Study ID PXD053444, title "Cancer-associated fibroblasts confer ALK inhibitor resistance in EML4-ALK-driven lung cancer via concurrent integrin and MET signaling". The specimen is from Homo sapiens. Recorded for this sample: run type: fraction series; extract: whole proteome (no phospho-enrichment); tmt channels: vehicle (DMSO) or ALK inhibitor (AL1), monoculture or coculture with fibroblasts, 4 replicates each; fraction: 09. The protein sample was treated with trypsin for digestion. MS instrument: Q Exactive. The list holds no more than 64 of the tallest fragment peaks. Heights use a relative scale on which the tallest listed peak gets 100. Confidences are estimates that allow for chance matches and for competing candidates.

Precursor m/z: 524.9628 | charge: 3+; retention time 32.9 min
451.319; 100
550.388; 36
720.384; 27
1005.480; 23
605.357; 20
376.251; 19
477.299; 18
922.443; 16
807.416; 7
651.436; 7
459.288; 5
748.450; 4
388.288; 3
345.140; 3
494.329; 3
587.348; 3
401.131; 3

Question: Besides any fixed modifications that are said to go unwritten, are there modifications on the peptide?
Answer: Yes, it has a TMTpro tag on the N-terminus and a TMTpro tag on K9.

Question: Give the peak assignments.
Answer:
m/z 451.319: y1
m/z 550.388: y2
m/z 720.384: b4
m/z 1005.480: b7-H2O
m/z 605.357: b3
m/z 376.251: b1
m/z 477.299: b2
m/z 922.443: b6
m/z 807.416: b5
m/z 651.436: y3
m/z 459.288: b2-H2O
m/z 748.450: y4-H2O
m/z 345.140: int TQD
m/z 587.348: b3-H2O

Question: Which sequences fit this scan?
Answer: [+304.2071]-ATQDSDTVK[+304.2071] - 0.99